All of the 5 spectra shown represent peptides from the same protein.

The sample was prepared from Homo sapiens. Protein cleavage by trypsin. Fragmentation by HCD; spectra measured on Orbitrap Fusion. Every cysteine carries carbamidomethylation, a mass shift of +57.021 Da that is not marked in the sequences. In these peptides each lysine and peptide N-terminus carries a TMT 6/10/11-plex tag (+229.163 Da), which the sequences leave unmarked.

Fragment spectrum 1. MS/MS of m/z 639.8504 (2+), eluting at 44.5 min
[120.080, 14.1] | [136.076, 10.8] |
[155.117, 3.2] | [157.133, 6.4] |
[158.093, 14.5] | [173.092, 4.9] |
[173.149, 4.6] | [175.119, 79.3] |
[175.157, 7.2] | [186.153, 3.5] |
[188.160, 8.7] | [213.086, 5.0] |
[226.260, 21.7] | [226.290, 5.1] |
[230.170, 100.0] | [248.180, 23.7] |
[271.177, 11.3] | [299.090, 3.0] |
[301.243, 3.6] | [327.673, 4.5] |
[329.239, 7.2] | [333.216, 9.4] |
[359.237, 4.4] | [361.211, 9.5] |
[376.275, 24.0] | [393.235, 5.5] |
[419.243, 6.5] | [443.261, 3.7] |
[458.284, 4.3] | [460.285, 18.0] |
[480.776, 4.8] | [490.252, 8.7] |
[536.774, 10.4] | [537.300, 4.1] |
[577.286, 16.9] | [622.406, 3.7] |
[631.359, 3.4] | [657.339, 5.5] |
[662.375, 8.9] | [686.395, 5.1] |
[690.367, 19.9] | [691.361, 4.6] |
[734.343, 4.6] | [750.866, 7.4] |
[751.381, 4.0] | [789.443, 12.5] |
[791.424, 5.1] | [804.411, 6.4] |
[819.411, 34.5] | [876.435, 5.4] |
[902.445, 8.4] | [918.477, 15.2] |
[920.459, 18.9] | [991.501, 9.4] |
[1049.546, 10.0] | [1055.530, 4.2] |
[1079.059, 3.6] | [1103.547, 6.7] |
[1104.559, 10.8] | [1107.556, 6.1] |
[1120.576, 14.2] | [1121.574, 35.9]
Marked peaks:
175.119 → y1
359.237 → y3
460.285 → y4
789.443 → y7
918.477 → y8
361.211 → b1
490.252 → b2
577.286 → b3
690.367 → b4
819.411 → b5
920.459 → b6
991.501 → b7
158.093 → y1-NH3
271.177 → y2-NH3
443.261 → y4-NH3
902.445 → b6-H2O
333.216 → a1
662.375 → a4
230.170 → cleaved tag
ID: MESLETALR (99%)

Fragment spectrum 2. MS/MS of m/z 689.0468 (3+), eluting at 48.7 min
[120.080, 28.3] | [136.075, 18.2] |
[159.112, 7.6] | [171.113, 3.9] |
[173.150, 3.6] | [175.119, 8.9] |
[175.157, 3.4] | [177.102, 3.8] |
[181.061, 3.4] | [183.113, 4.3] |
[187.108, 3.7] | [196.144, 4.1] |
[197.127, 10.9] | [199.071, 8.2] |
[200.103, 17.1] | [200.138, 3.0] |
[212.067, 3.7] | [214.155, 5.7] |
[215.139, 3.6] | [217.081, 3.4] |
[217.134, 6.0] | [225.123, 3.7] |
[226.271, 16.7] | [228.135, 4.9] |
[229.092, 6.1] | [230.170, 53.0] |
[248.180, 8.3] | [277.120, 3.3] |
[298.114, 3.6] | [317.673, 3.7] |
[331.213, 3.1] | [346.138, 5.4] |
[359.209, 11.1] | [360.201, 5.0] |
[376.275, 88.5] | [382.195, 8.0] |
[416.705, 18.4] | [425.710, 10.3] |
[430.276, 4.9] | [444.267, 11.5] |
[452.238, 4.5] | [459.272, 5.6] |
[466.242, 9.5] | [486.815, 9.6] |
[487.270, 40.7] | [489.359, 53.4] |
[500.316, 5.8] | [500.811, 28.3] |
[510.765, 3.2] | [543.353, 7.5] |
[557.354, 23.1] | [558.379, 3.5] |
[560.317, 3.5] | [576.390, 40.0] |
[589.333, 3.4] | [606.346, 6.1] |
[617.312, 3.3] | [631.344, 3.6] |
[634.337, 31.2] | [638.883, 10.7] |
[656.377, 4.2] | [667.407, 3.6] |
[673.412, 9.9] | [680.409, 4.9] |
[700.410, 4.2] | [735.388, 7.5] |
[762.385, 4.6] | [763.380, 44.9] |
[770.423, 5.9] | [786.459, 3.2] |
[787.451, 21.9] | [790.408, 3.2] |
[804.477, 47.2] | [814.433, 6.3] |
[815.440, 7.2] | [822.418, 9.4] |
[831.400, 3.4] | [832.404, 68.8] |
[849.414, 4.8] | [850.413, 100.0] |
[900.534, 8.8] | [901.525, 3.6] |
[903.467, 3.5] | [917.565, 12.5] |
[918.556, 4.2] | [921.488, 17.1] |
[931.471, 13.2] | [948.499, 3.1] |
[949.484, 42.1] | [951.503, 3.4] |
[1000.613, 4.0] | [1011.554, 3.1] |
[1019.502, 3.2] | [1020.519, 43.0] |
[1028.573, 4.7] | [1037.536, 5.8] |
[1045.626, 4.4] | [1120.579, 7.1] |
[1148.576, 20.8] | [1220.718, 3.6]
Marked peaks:
376.275 → y1
489.359 → y2
576.390 → y3
804.477 → y5
917.565 → y6
1045.626 → y7
359.209 → b1
487.270 → b2
634.337 → b3
763.380 → b4
850.413 → b5
949.484 → b6
1020.519 → b7
1148.576 → b8
558.379 → y3-H2O
673.412 → y4-NH3
786.459 → y5-H2O
787.451 → y5-NH3
900.534 → y6-NH3
617.312 → b3-NH3
832.404 → b5-H2O
931.471 → b6-H2O
331.213 → a1
459.272 → a2
606.346 → a3
735.388 → a4
822.418 → a5
921.488 → a6
1120.579 → a8
159.112 → int. SV-CO
171.113 → int. VA
187.108 → int. SV
199.071 → int. ES-H2O
200.103 → int. AQ
200.138 → int. LN-CO
217.081 → int. ES
228.135 → int. LN
229.092 → int. NN
277.120 → int. FE
120.080 → F immonium
230.170 → cleaved tag
ID: EQFESVAQLNNSLK (99%)

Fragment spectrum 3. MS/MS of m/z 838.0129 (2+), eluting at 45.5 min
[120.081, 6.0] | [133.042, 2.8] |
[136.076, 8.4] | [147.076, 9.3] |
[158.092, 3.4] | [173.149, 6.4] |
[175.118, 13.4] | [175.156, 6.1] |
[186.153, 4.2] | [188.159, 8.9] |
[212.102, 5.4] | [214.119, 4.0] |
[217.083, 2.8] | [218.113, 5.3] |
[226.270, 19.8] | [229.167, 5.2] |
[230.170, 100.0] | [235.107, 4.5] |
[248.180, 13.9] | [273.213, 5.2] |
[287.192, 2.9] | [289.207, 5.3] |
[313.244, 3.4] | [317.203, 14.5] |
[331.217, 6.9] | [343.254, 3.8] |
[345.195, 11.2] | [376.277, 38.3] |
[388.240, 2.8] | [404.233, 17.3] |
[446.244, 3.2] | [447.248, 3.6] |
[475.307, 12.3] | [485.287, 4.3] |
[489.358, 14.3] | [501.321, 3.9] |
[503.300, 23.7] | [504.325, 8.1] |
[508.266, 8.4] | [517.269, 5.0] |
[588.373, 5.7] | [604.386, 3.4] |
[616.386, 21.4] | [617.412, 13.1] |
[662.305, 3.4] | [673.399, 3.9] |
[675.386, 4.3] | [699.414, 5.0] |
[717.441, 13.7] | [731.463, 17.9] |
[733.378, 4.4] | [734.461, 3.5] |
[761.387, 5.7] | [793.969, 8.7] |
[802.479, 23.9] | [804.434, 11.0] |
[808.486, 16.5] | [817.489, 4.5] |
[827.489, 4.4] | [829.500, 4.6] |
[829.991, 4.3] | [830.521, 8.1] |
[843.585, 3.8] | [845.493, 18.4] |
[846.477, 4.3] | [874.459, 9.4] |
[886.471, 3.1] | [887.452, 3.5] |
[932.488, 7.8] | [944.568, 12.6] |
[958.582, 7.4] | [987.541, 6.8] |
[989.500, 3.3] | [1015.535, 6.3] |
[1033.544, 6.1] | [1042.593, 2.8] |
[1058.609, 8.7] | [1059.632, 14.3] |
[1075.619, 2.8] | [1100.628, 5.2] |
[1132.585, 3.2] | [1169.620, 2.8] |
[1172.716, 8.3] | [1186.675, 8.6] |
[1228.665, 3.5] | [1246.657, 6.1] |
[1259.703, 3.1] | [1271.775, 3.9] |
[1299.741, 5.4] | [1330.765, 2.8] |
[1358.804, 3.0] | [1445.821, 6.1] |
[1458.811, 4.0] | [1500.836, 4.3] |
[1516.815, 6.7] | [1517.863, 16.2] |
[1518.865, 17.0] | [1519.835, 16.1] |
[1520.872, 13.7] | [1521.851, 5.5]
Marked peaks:
376.277 → y1
489.358 → y2
617.412 → y3
731.463 → y4
830.521 → y5
958.582 → y6
1059.632 → y7
1172.716 → y8
1271.775 → y9
1358.804 → y10
317.203 → b1
404.233 → b2
503.300 → b3
616.386 → b4
717.441 → b5
845.493 → b6
944.568 → b7
1058.609 → b8
1186.675 → b9
1299.741 → b10
1042.593 → y7-NH3
485.287 → b3-H2O
699.414 → b5-H2O
827.489 → b6-H2O
1169.620 → b9-NH3
289.207 → a1
475.307 → a3
829.500 → prec-NH3²⁺
230.170 → cleaved tag
ID: SSVLTQVNQLK (99%)

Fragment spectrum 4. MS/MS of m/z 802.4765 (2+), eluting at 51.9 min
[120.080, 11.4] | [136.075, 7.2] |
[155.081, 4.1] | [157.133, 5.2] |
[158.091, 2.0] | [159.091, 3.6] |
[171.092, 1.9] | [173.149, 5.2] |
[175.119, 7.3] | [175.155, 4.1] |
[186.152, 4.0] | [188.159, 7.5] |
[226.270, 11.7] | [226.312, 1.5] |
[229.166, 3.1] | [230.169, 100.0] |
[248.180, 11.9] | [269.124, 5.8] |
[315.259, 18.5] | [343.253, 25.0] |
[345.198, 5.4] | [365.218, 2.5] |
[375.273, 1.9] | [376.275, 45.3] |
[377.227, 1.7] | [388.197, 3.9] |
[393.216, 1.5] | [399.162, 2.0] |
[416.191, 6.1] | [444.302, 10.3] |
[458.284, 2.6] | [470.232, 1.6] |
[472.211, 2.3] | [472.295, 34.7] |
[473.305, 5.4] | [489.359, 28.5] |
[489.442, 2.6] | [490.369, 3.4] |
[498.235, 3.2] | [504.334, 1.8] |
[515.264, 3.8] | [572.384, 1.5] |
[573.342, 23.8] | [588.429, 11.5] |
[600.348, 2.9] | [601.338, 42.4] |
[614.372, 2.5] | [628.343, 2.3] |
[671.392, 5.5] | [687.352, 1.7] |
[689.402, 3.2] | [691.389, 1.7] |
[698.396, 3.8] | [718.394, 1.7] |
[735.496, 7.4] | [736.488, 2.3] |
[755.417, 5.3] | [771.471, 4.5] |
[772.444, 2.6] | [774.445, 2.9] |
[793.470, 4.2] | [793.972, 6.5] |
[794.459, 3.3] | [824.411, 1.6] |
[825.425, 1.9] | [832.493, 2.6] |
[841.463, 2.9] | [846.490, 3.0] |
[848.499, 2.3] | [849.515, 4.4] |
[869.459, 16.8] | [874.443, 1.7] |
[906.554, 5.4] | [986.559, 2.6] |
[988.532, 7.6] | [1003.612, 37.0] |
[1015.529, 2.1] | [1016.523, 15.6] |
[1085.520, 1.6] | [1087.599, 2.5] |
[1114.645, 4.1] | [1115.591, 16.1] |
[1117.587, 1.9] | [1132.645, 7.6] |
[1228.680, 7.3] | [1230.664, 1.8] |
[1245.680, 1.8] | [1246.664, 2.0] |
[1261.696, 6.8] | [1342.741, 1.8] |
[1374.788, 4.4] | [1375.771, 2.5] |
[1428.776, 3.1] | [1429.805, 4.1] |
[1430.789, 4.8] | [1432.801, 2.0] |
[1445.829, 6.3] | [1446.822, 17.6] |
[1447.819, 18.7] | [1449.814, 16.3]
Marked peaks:
376.275 → y1
489.359 → y2
588.429 → y3
735.496 → y4
906.554 → y6
1003.612 → y7
1132.645 → y8
1261.696 → y9
343.253 → b1
472.295 → b2
601.338 → b3
698.396 → b4
755.417 → b5
869.459 → b6
1016.523 → b7
1115.591 → b8
1228.680 → b9
1114.645 → y8-H2O
315.259 → a1
444.302 → a2
573.342 → a3
841.463 → a6
988.532 → a7
1087.599 → a8
793.470 → prec-H2O²⁺
155.081 → int. PG
269.124 → int. PGN
416.191 → int. PGNF
515.264 → int. PGNFV
628.343 → int. PGNFVL
120.080 → F immonium
230.169 → cleaved tag
793.972 → prec-H2O²⁺+i
ID: LEEPGNFVLK (99%)

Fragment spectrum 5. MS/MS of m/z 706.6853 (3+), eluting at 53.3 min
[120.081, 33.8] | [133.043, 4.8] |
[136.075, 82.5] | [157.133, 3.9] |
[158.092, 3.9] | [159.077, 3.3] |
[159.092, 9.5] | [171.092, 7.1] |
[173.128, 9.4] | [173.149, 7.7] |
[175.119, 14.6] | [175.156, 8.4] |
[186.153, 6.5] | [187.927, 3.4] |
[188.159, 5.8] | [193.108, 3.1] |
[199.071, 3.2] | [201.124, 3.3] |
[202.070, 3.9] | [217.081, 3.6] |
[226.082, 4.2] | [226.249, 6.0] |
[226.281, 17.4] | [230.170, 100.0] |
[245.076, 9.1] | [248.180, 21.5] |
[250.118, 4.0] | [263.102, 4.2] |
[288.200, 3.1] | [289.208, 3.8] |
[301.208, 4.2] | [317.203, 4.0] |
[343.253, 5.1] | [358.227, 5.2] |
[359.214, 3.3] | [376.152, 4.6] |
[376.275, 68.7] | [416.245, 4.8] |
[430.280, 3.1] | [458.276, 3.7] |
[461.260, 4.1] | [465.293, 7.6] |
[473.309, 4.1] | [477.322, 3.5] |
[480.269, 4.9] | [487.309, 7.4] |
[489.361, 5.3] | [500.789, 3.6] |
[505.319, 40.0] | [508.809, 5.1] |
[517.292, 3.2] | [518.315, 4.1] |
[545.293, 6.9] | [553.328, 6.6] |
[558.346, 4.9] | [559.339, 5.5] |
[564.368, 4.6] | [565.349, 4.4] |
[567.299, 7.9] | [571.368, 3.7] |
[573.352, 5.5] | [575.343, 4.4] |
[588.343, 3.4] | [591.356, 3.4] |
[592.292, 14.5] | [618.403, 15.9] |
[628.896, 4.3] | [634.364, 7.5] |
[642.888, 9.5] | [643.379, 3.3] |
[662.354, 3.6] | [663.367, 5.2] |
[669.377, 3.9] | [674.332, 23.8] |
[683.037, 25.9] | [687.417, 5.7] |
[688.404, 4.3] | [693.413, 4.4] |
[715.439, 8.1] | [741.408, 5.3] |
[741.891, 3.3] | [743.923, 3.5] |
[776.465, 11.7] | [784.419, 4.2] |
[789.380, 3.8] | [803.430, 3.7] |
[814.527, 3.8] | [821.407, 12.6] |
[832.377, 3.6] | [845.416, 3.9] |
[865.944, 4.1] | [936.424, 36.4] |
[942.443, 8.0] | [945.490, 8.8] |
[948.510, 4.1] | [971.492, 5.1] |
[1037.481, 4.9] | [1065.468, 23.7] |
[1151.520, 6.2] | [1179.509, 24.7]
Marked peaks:
376.275 → y1
505.319 → y2
618.403 → y3
776.465 → y5
416.245 → b1
545.293 → b2
674.332 → b3
821.407 → b4
936.424 → b5
1065.468 → b6
1179.509 → b7
487.309 → y2-H2O
687.417 → y4-H2O
688.404 → y4-NH3
461.260 → y6-H2O²⁺
517.292 → a2
1037.481 → a6
1151.520 → a7
159.077 → int. AS
173.128 → int. SL-CO
201.124 → int. SL
217.081 → int. DE-CO
245.076 → int. DE
263.102 → int. FD
120.081 → F immonium
136.075 → Y immonium
159.092 → W immonium
230.170 → cleaved tag
ID: WEEFDENYASLEK (99%)

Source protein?
Nesprin-2 (SYNE2, Q8WXH0).